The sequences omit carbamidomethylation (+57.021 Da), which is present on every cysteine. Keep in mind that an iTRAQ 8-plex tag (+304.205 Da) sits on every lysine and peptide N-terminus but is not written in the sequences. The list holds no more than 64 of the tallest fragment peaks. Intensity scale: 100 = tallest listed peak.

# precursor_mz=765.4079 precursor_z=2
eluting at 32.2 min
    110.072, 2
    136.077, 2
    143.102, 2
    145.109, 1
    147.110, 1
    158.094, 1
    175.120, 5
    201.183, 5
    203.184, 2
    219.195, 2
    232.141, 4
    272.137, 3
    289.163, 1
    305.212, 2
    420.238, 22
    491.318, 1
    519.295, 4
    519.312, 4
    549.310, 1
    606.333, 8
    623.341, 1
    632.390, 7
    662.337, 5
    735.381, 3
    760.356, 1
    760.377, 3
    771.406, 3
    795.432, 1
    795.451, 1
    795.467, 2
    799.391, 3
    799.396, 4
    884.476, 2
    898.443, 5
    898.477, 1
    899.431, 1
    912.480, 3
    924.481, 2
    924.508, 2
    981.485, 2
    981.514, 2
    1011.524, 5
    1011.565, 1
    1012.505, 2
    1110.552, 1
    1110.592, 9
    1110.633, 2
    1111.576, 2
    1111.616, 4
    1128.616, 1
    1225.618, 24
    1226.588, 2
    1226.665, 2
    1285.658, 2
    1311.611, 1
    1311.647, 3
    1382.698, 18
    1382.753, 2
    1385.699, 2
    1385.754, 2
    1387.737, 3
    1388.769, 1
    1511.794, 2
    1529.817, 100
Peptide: DVLYEGFLNR (99%)
Elemental formula: C63[13C]7H108N17[15N]O20; Precursor error: -11.8 ppm; Explained intensity: 58%; Bond coverage: 8 of 9; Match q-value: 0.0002; Order not shown by the fragments: F7-L8
Interpreted peaks: 136.08 = imm(Y), 158.09 = y1-NH3+, 175.12 = y1+, 272.14 = y2-NH3+, 289.16 = y2+, 305.21 = whole tag, 420.24 = b1+, 491.32 = a2+, 519.31 = b2+, 549.31 = y4+, 606.33 = y5+, 632.39 = b3+, 735.38 = y6+, 795.45 = b4+, 898.44 = y7+, 924.51 = b5+, 981.51 = b6+, 1011.52 = y8+, 1110.59 = y9+, 1529.82 = precursor+

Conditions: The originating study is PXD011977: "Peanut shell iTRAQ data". This sample is of Arachis hypogaea origin. Sample conditions: run type: fraction series; material: shell; extract: high-pH reversed-phase peptide fraction; itraq channels: mixed treatment conditions. Digested with trypsin. Spectrometer: TripleTOF 5600.